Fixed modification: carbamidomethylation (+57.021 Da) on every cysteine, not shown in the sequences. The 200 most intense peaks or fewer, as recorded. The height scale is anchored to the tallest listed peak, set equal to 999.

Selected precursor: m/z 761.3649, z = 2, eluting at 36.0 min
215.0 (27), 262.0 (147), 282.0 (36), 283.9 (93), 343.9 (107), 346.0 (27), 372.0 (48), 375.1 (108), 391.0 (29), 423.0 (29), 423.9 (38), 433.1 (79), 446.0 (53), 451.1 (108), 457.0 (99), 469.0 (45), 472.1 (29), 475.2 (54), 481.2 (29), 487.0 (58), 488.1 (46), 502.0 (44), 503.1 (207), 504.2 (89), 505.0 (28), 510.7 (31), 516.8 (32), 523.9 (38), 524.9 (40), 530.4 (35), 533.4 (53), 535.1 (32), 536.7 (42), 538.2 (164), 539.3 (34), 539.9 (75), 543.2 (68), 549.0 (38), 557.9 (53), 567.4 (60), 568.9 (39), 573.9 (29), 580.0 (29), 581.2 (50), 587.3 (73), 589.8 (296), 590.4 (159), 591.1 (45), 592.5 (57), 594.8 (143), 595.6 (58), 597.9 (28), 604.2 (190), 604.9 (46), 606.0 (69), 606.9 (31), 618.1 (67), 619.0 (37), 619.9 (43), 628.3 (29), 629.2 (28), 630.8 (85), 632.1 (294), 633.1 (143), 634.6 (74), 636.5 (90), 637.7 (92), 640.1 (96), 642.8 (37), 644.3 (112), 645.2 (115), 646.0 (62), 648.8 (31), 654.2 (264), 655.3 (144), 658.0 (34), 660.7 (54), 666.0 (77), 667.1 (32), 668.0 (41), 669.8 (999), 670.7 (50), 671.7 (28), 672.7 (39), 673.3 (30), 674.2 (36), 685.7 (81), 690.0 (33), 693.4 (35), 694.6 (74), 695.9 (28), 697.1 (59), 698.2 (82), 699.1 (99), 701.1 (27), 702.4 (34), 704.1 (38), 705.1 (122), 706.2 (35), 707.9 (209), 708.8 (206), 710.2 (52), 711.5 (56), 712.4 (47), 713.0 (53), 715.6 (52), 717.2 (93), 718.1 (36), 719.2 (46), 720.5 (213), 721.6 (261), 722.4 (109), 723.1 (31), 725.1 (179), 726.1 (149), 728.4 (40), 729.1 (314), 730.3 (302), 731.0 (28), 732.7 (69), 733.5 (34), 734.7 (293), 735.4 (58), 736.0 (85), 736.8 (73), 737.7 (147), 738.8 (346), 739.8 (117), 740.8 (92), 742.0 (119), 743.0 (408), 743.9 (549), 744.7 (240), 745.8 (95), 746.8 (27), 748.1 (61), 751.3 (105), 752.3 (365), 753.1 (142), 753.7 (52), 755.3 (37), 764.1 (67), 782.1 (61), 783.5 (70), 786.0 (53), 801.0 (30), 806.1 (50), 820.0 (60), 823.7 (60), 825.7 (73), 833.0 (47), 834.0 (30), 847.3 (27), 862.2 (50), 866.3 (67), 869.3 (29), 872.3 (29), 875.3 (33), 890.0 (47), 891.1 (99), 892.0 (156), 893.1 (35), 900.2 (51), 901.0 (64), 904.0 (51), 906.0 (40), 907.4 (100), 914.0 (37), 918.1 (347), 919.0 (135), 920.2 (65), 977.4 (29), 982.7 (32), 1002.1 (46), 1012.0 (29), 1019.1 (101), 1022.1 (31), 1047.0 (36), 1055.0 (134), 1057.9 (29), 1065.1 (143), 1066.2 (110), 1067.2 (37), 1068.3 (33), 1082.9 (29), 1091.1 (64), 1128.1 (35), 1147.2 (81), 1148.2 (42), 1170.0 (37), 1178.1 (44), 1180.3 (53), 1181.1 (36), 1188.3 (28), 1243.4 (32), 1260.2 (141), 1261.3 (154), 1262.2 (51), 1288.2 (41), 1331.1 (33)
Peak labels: {"215.0": "b2", "262.0": "y2", "343.9": "b3", "375.1": "y3", "457.0": "b4", "503.1": "y4", "504.2": "y4 13C", "589.8": "y10++", "604.2": "b5", "632.1": "y5", "633.1": "y5 13C", "654.2": "y11++", "752.3": "prec-H2O++", "918.1": "y8", "919.0": "y8 13C", "1019.1": "b9", "1065.1": "y9", "1066.2": "y9 13C", "1147.2": "b10", "1148.2": "b10 13C", "1243.4": "b11-NH3"}
Candidates, best first:
1) DVELM[Oxidation]GTQEQISR, 0.99
Precursor mass error: +0.8 ppm
Residues the ladder does not order: D1-V2, G6-Q8, S12-R13

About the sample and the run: Protein digestion was performed with trypsin. Fragmentation used: CID. Fragments were measured at unit resolution, so match them within 0.5 m/z.